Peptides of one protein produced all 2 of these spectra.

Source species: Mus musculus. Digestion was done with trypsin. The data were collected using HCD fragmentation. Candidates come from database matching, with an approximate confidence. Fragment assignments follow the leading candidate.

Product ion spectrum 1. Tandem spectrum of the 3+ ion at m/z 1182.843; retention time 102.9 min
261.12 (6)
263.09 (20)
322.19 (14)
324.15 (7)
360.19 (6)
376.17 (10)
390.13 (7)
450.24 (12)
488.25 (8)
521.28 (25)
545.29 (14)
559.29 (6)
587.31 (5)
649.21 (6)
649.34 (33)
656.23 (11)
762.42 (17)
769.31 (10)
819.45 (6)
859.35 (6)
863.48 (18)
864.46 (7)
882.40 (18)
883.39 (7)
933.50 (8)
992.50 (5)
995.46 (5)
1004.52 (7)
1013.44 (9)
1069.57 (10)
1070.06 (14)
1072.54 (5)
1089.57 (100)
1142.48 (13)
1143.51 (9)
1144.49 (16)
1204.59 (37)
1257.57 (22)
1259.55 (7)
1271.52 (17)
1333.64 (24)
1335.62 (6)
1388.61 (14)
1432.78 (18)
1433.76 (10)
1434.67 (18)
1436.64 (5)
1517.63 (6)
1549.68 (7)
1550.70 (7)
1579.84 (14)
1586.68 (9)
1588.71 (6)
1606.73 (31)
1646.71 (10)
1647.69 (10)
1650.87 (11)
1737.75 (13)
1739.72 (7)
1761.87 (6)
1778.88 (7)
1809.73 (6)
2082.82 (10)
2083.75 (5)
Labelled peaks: 322.19 -> y2 | 450.24 -> y3 | 521.28 -> y4 | 649.34 -> y5 | 762.42 -> y6 | 863.48 -> y7 | 1089.57 -> y9 | 545.29 -> y9²⁺ | 1204.59 -> y10 | 1333.64 -> y11 | 1434.67 -> y12 | 1606.73 -> y14 | 1737.75 -> y15 | 263.09 -> b2 | 376.17 -> b3 | 859.35 -> b7 | 1144.49 -> b10 | 1257.57 -> b11 | 1388.61 -> b12 | 1517.63 -> b13 | 1646.71 -> b14 | 1809.73 -> b15 | 488.25 -> y8-NH3²⁺ | 1072.54 -> y9-NH3 | 1588.71 -> y14-H2O | 324.15 -> internal-PPE | 390.13 -> internal-MEE | 656.23 -> internal-PPEC[+57.0215]GD
Rank 1: MMLPPEC[+57.0215]GDLLMEEYMGDTEDPETLQAQFR
Chance of being right: 99%

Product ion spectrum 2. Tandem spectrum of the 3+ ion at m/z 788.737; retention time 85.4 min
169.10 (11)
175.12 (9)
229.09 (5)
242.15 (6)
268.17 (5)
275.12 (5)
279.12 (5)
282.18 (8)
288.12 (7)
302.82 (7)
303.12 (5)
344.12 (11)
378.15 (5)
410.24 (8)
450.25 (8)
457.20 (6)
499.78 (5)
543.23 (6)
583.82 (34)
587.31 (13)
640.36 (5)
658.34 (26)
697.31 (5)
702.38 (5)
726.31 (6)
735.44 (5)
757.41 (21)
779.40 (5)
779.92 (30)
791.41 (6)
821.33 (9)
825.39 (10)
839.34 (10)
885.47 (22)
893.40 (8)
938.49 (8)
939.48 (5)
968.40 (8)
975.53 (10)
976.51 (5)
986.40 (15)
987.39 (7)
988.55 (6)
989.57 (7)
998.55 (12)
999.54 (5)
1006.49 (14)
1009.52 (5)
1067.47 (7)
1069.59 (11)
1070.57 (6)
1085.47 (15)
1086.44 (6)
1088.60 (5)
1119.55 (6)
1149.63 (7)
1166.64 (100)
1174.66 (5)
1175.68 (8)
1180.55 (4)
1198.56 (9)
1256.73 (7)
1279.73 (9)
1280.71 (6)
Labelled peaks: 175.12 -> y1 | 450.25 -> y3 | 587.31 -> y4 | 658.34 -> y5 | 757.41 -> y6 | 885.47 -> y7 | 998.55 -> y8 | 499.78 -> y8²⁺ | 1069.59 -> y9 | 1166.64 -> y10 | 583.82 -> y10²⁺ | 1279.73 -> y11 | 640.36 -> y11²⁺ | 839.34 -> b7 | 986.40 -> b8 | 1085.47 -> b9 | 1198.56 -> b10 | 1149.63 -> y10-NH3 | 543.23 -> b5-H2O | 821.33 -> b7-H2O | 968.40 -> b8-H2O | 1067.47 -> b9-H2O | 1180.55 -> b10-H2O | 169.10 -> internal-PA | 242.15 -> internal-LQ | 279.12 -> internal-FM | 282.18 -> internal-IPA | 410.24 -> internal-PALQ
Rank 1: EMKGDFMFVIPALQVAHFQR
Chance of being right: 99%

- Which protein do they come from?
  Pyrethroid hydrolase Ces2e (Ces2e, Q8BK48).

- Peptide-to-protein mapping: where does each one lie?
  MMLPPECGDLLMEEYMGDTEDPETLQAQFR (379-408), EMKGDFMFVIPALQVAHFQR (409-428).

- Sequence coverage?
  Residue count: 50 covered of 559 total (9%).